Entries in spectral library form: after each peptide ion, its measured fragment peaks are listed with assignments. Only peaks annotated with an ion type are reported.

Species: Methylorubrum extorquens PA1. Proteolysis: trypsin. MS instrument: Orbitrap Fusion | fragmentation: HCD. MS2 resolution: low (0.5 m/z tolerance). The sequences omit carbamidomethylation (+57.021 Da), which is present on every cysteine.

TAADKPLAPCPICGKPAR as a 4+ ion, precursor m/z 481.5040
145.19,100 a2
173.21,49 b2
244.09,25 b3 or b5²⁺
343.10,35 y3
449.98,64 y8²⁺
528.40,32 y5
530.04,59 y9²⁺
578.55,78 y10²⁺
584.63,59 y16³⁺ or b6
688.50,54 y6
689.45,26 y6 M+1
898.55,51 y8
899.62,34 y8 M+1
Reliability: very strong

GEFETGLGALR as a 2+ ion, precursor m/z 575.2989
120.14,100 Imm-F
175.13,34 y1
187.13,68 b2
344.40,32 y7²⁺
416.36,45 y4
586.40,64 y6
587.43,33 y6 M+1
687.43,74 y7
816.59,50 y8
963.56,40 y9
964.59,30 y9 M+1
Reliability: very strong

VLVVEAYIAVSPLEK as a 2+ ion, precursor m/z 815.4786
185.09,54 a2
213.10,68 b2
312.20,60 b3
371.20,22 y3-H2O
486.39,100 y4
573.23,44 y5
672.43,24 y6
743.48,68 y7
774.72,27 b7
856.59,21 y8
1019.80,39 y9
1219.62,26 y11
1318.72,19 y12
Reliability: very strong

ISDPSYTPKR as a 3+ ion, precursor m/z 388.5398
136.23,10 Imm-Y
157.11,17 y1-H2O
173.21,14 a2
175.08,23 y1
303.12,3 y2
376.37,9 y6²⁺
400.26,25 y3
401.31,4 y3 M+1
415.77,18 y7-H2O²⁺
424.90,100 y7²⁺
501.35,24 y4
502.36,8 y4 M+1
664.43,32 y5
665.44,12 y5 M+1
751.52,37 y6
752.43,21 y6 M+1
848.56,10 y7
849.50,6 y7 M+1
Reliability: very strong